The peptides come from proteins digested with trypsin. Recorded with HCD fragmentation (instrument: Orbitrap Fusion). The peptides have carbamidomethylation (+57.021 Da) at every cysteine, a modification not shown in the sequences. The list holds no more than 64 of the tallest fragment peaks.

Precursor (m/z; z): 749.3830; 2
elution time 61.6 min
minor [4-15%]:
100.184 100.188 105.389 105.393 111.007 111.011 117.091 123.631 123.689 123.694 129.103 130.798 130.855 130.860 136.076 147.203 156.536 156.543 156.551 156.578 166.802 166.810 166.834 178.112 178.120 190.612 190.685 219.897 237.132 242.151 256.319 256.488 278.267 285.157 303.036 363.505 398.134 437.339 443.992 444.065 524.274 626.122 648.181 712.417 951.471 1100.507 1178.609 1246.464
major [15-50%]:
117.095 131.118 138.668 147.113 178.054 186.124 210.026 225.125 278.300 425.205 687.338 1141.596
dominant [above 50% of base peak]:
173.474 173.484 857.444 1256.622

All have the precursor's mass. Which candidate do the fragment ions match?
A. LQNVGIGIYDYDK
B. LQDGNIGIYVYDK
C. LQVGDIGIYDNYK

B fits best. Matched fragment ions of the b and y series: 4 for A, 8 for B and 4 for C.

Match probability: 0.99
Fragment ions: 129.10: y1-H2O+, 136.08: imm Y, 147.11: y1+, 225.13: b2-NH3+, 242.15: b2+, 285.16: int(GNI), 425.21: y3+, 524.27: y4+, 687.34: y5+, 857.44: y7+, 1141.60: y10+, 1256.62: y11+